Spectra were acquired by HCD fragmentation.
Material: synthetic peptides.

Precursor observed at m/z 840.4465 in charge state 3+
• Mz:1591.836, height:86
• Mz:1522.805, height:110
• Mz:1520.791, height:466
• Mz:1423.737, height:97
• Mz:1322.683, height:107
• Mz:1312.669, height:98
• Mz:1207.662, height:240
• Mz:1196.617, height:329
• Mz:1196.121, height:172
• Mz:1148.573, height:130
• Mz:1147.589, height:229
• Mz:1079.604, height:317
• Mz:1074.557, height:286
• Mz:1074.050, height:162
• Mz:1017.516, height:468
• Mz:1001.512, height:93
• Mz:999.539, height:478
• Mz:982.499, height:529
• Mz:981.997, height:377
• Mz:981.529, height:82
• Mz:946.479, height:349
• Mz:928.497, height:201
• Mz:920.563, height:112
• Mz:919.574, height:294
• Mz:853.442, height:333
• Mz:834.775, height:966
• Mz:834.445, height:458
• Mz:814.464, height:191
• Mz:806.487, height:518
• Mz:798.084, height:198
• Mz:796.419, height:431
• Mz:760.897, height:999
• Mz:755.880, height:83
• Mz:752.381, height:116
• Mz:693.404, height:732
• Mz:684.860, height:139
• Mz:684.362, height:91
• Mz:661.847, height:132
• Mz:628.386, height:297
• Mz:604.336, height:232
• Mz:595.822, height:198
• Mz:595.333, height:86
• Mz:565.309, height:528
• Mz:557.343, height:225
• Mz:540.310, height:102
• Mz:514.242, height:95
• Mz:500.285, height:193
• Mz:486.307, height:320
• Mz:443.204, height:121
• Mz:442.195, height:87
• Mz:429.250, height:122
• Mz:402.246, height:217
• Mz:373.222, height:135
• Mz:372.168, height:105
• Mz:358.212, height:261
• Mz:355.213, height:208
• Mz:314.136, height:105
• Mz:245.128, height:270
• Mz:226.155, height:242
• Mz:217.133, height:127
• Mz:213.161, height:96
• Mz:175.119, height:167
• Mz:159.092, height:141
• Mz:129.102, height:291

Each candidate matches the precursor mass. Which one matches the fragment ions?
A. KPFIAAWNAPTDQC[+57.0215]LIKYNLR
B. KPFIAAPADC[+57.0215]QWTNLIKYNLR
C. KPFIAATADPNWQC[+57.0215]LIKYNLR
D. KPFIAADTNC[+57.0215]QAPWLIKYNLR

A fits best.

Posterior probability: 99%
Fragment matches: 159.092 -> Imm-W; 175.119 -> y1; 217.133 -> int(PF-28); 226.155 -> b2; 245.128 -> int(PF); 314.136 -> int(PTD); 355.213 -> b3-18; 358.212 -> int(PFI); 372.168 -> int(AWN); 373.222 -> b3; 402.246 -> y3; 429.250 -> int(PFIA); 442.195 -> int(PTDQ); 443.204 -> int(AAWN); 486.307 -> b4; 500.285 -> int(PFIAA); 540.310 -> y8(2+); 557.343 -> b5; 565.309 -> y4; 595.822 -> y9-17(2+); 604.336 -> y9(2+); 628.386 -> b6; 661.847 -> y10(2+); 693.404 -> y5; 752.381 -> y12-17(2+); 760.897 -> y12(2+); 796.419 -> y13(2+); 806.487 -> y6; 814.464 -> b7; 834.445 -> prec-18(3+); 834.775 -> prec-17(3+); 853.442 -> y14(2+); 919.574 -> y7; 928.497 -> b8; 946.479 -> y15(2+); 981.529 -> b9-18; 981.997 -> y16(2+); 982.499 -> y16(2+) isotope; 999.539 -> b9; 1017.516 -> y17(2+); 1074.050 -> y18(2+); 1074.557 -> y18(2+) isotope; 1079.604 -> y8; 1147.589 -> y19(2+); 1196.121 -> y20(2+); 1196.617 -> y20(2+) isotope; 1207.662 -> y9; 1312.669 -> b12; 1322.683 -> y10; 1423.737 -> y11; 1520.791 -> y12; 1591.836 -> y13